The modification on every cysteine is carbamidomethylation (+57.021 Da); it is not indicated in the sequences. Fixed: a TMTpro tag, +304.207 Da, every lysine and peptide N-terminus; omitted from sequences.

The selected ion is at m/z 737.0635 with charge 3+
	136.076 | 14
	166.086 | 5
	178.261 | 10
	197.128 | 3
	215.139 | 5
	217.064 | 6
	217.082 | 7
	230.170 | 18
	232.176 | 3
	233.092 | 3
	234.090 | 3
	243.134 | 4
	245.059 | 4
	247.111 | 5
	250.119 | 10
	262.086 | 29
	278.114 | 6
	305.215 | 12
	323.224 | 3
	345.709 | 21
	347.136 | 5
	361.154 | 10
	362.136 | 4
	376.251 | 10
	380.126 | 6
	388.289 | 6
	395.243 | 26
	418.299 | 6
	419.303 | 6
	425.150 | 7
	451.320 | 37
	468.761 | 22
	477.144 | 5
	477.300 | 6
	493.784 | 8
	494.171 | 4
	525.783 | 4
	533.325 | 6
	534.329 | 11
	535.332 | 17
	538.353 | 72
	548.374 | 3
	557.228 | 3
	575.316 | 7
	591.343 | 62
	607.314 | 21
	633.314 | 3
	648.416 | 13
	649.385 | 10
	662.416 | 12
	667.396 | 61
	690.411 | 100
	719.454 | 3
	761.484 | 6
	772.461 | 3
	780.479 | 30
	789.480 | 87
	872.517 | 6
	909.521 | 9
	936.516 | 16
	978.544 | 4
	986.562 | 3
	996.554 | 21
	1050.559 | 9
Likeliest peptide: ATNVVM[+15.9949]NYSEIESK (0.99)
Calculated monoisotopic mass: 2208.1593 Da | Precursor mass error: +4.2 ppm | Explained intensity: 72% | Backbone bonds with an ion: 13 of 13 | Protein: Clathrin interactor 1 (Clint1, Q5SUH6) | Location: 14-27 | Taxon: Mus musculus | Neutral mass: 2208.169 Da | Stretches of unproven order: none
Peak labels:
- b4, 690.411
- b5, 789.480
- y2, 538.353
- b3, 591.343
- y3, 667.396
- y1, 451.320
- y4, 780.479
- internal-M[+15.9949]N, 262.086
- y6, 996.554
- b6, 936.516
- imm. Y, 136.076
- a4, 662.416
- cleaved tag, 305.215
- b1, 376.251
- internal-NY-28, 250.119
- internal-VM[+15.9949]N, 361.154
- y3-18, 649.385
- y5, 909.521
- b7, 1050.559
- internal-SE, 217.082
- internal-M[+15.9949]NY, 425.150
- b2, 477.300
- internal-NY, 278.114
- a5, 761.484
- b6-64, 872.517
- internal-EI-28, 215.139
- internal-VM[+15.9949], 247.111
- y6-18, 978.544
- internal-EI, 243.134
- b5-17, 772.461
- b7-64, 986.562
- internal-M[+15.9949]N-28, 234.090

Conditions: The sample was sourced from Mus musculus. Sample conditions: material: heart. Cleaved with trypsin. How were the spectra acquired? On Orbitrap Fusion Lumos, using HCD.